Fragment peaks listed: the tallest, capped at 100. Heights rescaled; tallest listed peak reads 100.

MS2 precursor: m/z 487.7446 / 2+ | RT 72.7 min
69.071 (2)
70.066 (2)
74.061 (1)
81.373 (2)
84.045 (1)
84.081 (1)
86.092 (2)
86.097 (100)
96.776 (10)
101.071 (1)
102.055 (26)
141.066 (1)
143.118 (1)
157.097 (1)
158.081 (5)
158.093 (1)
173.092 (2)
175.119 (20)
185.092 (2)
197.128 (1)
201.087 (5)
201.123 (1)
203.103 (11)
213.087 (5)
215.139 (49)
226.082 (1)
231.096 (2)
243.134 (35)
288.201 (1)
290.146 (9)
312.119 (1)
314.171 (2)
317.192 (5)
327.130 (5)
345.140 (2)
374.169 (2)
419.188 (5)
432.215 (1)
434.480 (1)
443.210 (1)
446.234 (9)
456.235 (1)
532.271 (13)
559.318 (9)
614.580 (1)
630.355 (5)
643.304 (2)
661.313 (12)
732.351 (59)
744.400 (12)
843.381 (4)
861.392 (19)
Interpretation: IEAELDER
Estimated probability: 0.98
Alternatives: none
Modifications: none | Chemical formula: C40H67N11O17 | Precursor mass error: +3.1 ppm | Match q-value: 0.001
Assigned peaks:
86.097,imm L/I
732.351,y6
215.139,a2
243.134,b2
102.055,imm E
175.119,y1
861.392,y7
532.271,y4
661.313,y5
419.188,y3
201.087,EA internal
843.381,y7-H2O
314.171,b3
173.092,EA-CO internal
643.304,y5-H2O
158.093,y1-NH3
443.210,b4
84.045,imm E-H2O

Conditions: Proteins were cut into peptides with trypsin. The peptide ions were fragmented by HCD; the mass spectrometer was Q Exactive.